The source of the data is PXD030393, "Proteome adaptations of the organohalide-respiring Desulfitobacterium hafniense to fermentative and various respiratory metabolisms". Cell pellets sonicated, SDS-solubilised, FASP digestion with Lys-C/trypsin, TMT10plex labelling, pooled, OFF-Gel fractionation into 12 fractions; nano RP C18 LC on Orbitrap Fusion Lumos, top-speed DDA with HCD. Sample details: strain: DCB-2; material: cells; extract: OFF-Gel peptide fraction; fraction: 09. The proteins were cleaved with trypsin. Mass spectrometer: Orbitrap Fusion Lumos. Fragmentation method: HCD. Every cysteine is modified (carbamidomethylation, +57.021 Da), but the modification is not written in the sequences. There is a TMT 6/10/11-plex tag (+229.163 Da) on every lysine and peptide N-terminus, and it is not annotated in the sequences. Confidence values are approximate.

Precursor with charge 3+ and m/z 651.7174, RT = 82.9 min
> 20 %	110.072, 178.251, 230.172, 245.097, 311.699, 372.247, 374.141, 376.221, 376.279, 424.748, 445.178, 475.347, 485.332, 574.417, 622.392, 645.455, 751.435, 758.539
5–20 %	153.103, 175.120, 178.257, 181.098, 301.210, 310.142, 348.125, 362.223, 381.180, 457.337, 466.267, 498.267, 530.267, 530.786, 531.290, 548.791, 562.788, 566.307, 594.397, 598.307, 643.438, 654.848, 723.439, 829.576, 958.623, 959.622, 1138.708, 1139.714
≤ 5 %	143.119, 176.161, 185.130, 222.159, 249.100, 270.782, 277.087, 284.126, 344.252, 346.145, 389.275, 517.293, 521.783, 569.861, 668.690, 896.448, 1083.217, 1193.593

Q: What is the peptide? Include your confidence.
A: AALHEPM[Oxidation]EALAVVK
Confidence in the match: 0.99
Lower-ranked matches: -

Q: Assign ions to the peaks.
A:
Imm-H	110.072
int. AL	185.130
intact tag	230.172
int. PM[Oxidation]	245.097
int. M[Oxidation]E	277.087
b1	301.210
b4²⁺	311.699
a2	344.252
int. M[Oxidation]EA	348.125
b2	372.247
int. EPM[Oxidation]	374.141
b5²⁺	376.221
y1	376.279
b6²⁺	424.748
int. PM[Oxidation]EA	445.178
a3	457.337
y2	475.347
b3	485.332
b7²⁺	498.267
b8²⁺	562.788
y3	574.417
a4	594.397
b9²⁺	598.307
b4	622.392
y4	645.455
b10²⁺	654.848
a5	723.439
b5	751.435
y5	758.539
y6	829.576
y7	958.623
y7 M+1	959.622
y9-CH4SO	1138.708
y9-CH4SO M+1	1139.714

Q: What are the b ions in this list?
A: b1, b2, b3, b4, b5, b6, b7, b8, b9 and b10.

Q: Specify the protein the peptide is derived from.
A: Large ribosomal subunit protein uL1 (rplA, B8G1V1), residues 18 to 31.

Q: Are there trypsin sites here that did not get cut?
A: The peptide contains none.